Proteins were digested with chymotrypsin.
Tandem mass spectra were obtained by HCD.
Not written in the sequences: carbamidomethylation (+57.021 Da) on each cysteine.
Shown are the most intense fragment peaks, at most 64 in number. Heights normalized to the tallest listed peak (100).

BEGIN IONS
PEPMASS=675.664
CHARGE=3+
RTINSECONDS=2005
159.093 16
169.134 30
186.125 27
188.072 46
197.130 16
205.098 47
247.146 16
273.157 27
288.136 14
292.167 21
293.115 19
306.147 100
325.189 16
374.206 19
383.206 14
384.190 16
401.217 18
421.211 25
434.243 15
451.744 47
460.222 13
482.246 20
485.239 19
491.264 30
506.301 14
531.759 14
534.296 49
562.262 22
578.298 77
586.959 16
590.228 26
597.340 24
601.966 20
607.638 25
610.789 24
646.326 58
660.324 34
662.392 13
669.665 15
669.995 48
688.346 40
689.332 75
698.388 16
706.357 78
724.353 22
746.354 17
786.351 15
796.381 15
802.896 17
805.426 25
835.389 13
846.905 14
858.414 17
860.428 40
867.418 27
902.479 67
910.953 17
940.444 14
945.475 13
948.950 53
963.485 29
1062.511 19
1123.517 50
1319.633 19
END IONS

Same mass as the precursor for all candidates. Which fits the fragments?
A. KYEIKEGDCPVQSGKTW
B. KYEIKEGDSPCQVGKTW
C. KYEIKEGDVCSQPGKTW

A: KYEIKEGDCPVQSGKTW.

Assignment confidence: 0.99
Peak assignments: 306.15 = y(2), 706.36 = y(6), 578.30 = y(5), 689.33 = y(6)-NH3, 902.48 = y(8), 948.95 = y(16)^2, 1123.52 = b(9), 534.30 = b(4), 670.00 = precursor-NH3^3, 451.74 = y(8)^2, 205.10 = y(1), 860.43 = b(15)^2, 688.35 = y(6)-H2O, 660.32 = b(11)^2, 491.26 = y(4), 169.13 = int(PV-CO), 963.49 = b(8), 186.13 = int(GK), 867.42 = y(15)^2, 273.16 = int(SGK), 421.21 = b(3), 805.43 = y(7), 597.34 = int(PVQSGK), 610.79 = b(10)^2, 562.26 = b(9)^2, 724.35 = b(12)^2, 292.17 = b(2), 482.25 = b(8)^2, 374.21 = int(SGKT), 293.12 = int(YE), 1062.51 = y(9), 1319.63 = b(11), 401.22 = int(QSGK), 858.41 = y(15)-H2O^2, 802.90 = y(14)^2, 910.95 = b(16)^2, 746.35 = y(13)^2, 325.19 = int(PVQ), 197.13 = int(PV), 159.09 = Imm-W, 796.38 = b(14)^2, 669.67 = precursor-H2O^3, 434.24 = y(3), 531.76 = y(9)^2, 506.30 = a(4), 940.44 = y(16)-NH3^2, 288.14 = y(2)-H2O, 662.39 = b(5), 945.48 = b(8)-H2O